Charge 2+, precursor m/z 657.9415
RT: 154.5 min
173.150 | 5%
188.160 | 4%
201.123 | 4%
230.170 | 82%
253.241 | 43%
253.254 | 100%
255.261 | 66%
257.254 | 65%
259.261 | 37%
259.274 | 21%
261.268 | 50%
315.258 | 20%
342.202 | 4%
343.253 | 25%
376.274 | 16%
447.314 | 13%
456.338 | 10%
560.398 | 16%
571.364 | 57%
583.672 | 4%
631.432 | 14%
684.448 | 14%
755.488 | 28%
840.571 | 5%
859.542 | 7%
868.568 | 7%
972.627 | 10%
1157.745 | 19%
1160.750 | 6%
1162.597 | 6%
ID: (+229.16)-LLDLALAK(+229.16) 99%
Modified residues: a TMT 6/10/11-plex tag on the N-terminus and a TMT 6/10/11-plex tag on K8 | Elemental formula: C56[13C]8H113N11[15N]2O15 | Monoisotopic mass: 1313.8688 Da | Explained intensity: 43% | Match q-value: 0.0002 | Observed mass: 1313.868 Da
Peak annotations:
173.150 | 5% none
188.160 | 4% none
201.123 | 4% none
230.170 | 82% whole tag
253.241 | 43% none
253.254 | 100% none
255.261 | 66% none
257.254 | 65% none
259.261 | 37% none
259.274 | 21% none
261.268 | 50% none
315.258 | 20% a1+
342.202 | 4% LDL internal
343.253 | 25% b1+
376.274 | 16% y1+
447.314 | 13% y2+
456.338 | 10% b2+
560.398 | 16% y3+
571.364 | 57% b3+
583.672 | 4% none
631.432 | 14% y4+
684.448 | 14% b4+
755.488 | 28% b5+
840.571 | 5% a6+
859.542 | 7% y6+
868.568 | 7% b6+
972.627 | 10% y7+
1157.745 | 19% none
1160.750 | 6% none
1162.597 | 6% none

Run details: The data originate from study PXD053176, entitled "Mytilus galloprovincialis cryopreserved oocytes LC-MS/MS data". Derived from Mytilus galloprovincialis. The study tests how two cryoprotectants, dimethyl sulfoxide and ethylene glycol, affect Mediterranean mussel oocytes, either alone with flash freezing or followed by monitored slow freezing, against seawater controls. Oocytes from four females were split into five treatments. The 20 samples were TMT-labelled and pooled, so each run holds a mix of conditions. Sample conditions: material: oocytes; multiplexed conditions: seawater control, DMSO 1.5 M, ethylene glycol 1.5 M, each cryoprotectant with flash freezing or monitored slow freezing; fraction: 7. The peptides result from digestion with trypsin. Spectrometer: LTQ Orbitrap Elite.